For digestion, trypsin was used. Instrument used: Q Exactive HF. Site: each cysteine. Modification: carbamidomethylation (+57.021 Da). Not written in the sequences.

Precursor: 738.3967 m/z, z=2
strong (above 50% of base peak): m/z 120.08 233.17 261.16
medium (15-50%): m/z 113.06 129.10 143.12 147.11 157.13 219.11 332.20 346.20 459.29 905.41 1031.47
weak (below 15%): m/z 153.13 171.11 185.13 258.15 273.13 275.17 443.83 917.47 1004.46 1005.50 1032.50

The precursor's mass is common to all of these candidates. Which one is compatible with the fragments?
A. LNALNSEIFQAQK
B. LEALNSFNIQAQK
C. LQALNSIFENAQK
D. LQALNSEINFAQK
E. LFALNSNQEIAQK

(E)
b and y ions matched to peaks: 3 for A, 3 for B, 3 for C, 3 for D and 7 for E.

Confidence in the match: very high, 99%
Peak assignments:
- y1, 147.11
- y2, 275.17
- y3, 346.20
- y4, 459.29
- y8, 917.47
- b2, 261.16
- b3, 332.20
- y1-H2O, 129.10
- y2-NH3, 258.15
- a2, 233.17
- AL-CO internal, 157.13
- AL internal, 185.13
- FA internal, 219.11
- imm. F, 120.08